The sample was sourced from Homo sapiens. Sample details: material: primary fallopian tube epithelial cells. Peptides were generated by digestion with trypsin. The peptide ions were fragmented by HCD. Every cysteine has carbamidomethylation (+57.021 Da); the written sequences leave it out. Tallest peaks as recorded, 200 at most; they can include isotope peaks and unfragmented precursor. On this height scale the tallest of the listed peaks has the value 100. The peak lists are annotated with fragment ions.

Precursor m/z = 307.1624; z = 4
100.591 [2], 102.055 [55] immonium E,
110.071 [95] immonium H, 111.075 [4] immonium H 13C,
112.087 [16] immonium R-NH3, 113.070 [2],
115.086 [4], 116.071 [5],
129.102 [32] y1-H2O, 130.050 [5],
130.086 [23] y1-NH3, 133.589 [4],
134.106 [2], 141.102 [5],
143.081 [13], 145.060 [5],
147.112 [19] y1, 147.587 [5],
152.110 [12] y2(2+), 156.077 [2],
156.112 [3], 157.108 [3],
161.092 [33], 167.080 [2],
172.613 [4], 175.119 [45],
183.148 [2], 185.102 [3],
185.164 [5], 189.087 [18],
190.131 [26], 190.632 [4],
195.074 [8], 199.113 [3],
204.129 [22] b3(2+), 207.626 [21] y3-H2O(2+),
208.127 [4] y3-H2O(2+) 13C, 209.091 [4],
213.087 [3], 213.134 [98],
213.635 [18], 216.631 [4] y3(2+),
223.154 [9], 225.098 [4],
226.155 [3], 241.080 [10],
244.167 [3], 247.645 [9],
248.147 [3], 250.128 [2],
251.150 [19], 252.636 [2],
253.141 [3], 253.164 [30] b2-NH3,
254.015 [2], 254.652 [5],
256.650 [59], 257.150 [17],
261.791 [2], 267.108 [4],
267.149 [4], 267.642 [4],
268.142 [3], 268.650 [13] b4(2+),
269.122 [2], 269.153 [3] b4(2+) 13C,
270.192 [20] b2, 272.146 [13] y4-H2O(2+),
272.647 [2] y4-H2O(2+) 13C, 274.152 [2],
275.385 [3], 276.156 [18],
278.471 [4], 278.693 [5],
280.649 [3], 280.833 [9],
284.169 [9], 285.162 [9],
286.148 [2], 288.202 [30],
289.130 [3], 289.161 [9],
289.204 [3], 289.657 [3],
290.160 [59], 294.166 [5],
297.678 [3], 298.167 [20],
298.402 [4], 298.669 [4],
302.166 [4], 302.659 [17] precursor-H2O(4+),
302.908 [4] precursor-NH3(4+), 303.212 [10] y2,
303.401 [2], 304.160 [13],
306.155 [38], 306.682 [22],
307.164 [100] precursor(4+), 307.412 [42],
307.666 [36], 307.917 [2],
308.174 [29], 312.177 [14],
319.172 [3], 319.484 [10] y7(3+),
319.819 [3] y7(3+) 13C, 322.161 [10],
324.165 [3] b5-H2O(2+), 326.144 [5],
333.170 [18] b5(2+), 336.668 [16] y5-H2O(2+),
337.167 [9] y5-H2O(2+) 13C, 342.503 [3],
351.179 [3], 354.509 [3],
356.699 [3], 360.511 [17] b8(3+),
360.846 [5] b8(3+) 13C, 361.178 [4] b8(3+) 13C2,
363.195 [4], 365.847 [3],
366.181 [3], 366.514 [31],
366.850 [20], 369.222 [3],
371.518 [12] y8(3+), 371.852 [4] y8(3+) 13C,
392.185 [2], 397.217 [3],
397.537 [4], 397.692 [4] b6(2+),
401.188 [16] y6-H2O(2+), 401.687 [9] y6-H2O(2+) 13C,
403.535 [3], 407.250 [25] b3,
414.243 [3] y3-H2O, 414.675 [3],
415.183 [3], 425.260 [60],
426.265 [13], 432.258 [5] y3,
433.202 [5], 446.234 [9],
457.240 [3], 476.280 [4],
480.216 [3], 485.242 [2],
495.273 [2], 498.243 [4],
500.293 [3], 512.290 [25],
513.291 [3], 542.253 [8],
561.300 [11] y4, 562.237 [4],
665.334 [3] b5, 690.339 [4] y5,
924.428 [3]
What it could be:
  LRHEEEERK | 99%
Mods: none
Elemental formula: C50H84N18O18
Precursor error: -0.5 ppm
Species: Homo sapiens
Residues the ladder does not order: none